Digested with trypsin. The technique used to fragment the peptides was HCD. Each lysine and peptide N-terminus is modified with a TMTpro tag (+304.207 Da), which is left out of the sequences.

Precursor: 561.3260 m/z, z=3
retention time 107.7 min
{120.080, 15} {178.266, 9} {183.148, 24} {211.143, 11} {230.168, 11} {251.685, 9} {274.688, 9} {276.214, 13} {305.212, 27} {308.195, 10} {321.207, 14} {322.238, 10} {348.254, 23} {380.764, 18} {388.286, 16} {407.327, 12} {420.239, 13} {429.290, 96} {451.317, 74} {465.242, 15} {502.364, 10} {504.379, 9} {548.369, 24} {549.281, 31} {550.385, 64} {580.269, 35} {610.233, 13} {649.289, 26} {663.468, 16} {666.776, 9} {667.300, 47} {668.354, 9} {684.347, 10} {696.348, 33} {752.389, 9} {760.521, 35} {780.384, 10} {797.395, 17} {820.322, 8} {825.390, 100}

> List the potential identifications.
DEFEPPIVK
ID confidence: very high, 99%

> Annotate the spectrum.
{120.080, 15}[immonium F] {178.266, 9}[?] {183.148, 24}[internal PI-28] {211.143, 11}[internal PI] {230.168, 11}[?] {251.685, 9}[?] {274.688, 9}[?] {276.214, 13}[?] {305.212, 27}[tag ion] {308.195, 10}[internal PPI] {321.207, 14}[?] {322.238, 10}[?] {348.254, 23}[?] {380.764, 18}[y4^2+] {388.286, 16}[?] {407.327, 12}[?] {420.239, 13}[b1] {429.290, 96}[y5^2+] {451.317, 74}[y1] {465.242, 15}[?] {502.364, 10}[?] {504.379, 9}[?] {548.369, 24}[?] {549.281, 31}[b2] {550.385, 64}[y2] {580.269, 35}[?] {610.233, 13}[?] {649.289, 26}[?] {663.468, 16}[y3] {666.776, 9}[?] {667.300, 47}[?] {668.354, 9}[a3] {684.347, 10}[?] {696.348, 33}[b3] {752.389, 9}[?] {760.521, 35}[y4] {780.384, 10}[?] {797.395, 17}[a4] {820.322, 8}[?] {825.390, 100}[b4]

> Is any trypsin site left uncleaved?
Missed sites: 0.

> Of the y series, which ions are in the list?
y1, y2, y3, y4 and y5.